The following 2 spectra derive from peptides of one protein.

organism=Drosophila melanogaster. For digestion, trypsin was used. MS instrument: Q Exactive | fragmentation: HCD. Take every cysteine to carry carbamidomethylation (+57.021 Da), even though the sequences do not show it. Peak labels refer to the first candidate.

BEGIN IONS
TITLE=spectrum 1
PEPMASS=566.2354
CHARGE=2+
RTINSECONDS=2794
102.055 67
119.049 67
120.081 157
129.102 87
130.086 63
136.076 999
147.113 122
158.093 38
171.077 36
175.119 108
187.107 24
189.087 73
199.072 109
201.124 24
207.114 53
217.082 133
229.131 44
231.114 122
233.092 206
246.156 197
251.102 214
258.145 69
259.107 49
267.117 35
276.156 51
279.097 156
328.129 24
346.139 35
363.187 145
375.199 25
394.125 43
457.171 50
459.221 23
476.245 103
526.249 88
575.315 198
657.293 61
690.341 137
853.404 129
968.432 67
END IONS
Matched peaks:
y1	147.113
y2	276.156
y3	363.187
y4	526.249
y5	657.293
b2	259.107
b3	346.139
y1-18	129.102
y1-17	130.086
y2-18	258.145
b3-18	328.129
b4-18	457.171
a2	231.114
internal SE-28	189.087
internal SE-18	199.072
internal SE	217.082
internal YS-18	233.092
internal YS	251.102
Imm-E	102.055
Imm-F	120.081
Imm-Y	136.076
Proposed peptides:
  [Gln->pyro-Glu]-QFSEMYSEK | 99%
Likely also present: YDYDVTEAR [z=2] - y1 175.119, y2 246.156, b2 279.097, y3 375.199, y4 476.245, y5 575.315, y6 690.341, y7 853.404, y8 968.432

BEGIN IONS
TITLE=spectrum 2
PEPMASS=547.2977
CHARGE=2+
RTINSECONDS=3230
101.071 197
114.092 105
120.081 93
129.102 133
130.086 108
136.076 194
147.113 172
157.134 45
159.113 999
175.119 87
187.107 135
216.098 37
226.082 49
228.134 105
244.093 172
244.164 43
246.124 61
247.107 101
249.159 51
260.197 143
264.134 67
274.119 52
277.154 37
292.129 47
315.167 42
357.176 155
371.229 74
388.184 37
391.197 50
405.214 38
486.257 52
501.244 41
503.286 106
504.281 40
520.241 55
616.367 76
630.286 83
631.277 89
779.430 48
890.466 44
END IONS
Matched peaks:
y1	147.113
y2	260.197
y4	503.286
y5	616.367
y6	779.430
b2	187.107
b3	315.167
y1-18	129.102
y1-17	130.086
y3-18	371.229
y4-17	486.257
y7-17	890.466
a2	159.113
internal NE-28	216.098
internal NE-18	226.082
internal VQ	228.134
internal NE	244.093
internal YL-28	249.159
internal QY-28	264.134
internal YL	277.154
internal QY	292.129
internal LNE	357.176
internal VQY	391.197
internal QYL	405.214
internal VQYL	504.281
internal YLNE	520.241
Imm-Q	101.071
Imm-Y	136.076
Proposed peptides:
  SVQYLNEIK | 99%

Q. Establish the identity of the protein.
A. Eukaryotic translation elongation factor 2 (eEF2, P13060).

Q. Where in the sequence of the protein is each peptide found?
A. QFSEMYSEK (230-238), SVQYLNEIK (654-662).

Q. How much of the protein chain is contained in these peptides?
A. 18 of 844 residues covered (2%).